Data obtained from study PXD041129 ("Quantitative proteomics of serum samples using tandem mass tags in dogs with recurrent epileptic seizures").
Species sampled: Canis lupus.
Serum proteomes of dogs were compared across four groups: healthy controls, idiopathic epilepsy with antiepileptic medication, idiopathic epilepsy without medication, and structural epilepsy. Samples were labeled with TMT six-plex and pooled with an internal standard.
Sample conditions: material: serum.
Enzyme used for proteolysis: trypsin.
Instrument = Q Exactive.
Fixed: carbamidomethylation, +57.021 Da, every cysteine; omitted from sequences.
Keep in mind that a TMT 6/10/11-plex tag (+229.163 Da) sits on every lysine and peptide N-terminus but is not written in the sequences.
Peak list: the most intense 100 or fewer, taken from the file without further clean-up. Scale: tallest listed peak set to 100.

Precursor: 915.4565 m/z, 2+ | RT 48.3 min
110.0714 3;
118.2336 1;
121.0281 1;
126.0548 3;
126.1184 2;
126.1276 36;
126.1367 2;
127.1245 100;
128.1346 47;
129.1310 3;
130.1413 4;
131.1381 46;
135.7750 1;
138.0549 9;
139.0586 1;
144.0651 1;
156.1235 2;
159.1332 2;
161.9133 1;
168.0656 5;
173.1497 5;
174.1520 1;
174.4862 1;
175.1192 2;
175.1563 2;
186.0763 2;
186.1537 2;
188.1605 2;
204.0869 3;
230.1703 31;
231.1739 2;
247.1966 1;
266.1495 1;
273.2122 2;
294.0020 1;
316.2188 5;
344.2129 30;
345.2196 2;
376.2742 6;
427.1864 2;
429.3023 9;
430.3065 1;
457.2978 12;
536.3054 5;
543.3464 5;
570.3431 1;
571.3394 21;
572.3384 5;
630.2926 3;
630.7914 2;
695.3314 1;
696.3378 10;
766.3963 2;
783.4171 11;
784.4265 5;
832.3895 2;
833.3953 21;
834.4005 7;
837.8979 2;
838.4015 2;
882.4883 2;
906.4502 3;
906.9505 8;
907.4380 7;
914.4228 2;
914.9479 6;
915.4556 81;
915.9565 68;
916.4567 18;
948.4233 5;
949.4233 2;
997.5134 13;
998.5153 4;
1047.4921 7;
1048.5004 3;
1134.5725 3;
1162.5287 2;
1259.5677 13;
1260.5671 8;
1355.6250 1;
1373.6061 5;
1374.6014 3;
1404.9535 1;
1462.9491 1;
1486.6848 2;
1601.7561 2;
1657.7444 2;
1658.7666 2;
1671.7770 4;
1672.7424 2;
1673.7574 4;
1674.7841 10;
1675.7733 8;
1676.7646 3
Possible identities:
* NINPDVDHCCK (near certain)
Molecular formula: C70[13C]8H126N20[15N]2O24S2
Residues the ladder does not order: none
Identified fragments:
110.0714  imm(H)
126.1184  reporter ion
126.1276  reporter ion
126.1367  reporter ion
127.1245  reporter ion
128.1346  reporter ion
129.1310  reporter ion
130.1413  reporter ion
131.1381  reporter ion
230.1703  intact tag
231.1739  intact tag M+1
316.2188  a1
344.2129  b1
345.2196  b1 M+1
376.2742  y1
429.3023  a2
430.3065  a2 M+1
457.2978  b2
536.3054  y2
543.3464  a3
571.3394  b3
572.3384  b3 M+1
630.2926  y8 2+
630.7914  y8 2+ M+1
696.3378  y3
766.3963  b5-NH3
783.4171  b5
784.4265  b5 M+1
833.3953  y4
834.4005  y4 M+1
882.4883  b6
906.4502  p-H2O 2+
906.9505  p-NH3 2+
915.4556  p 2+
915.9565  p 2+ M+1
916.4567  p 2+ M+2
948.4233  y5
949.4233  y5 M+1
997.5134  b7
998.5153  b7 M+1
1047.4921  y6
1048.5004  y6 M+1
1134.5725  b8
1162.5287  y7
1259.5677  y8
1260.5671  y8 M+1
1373.6061  y9
1374.6014  y9 M+1
1486.6848  y10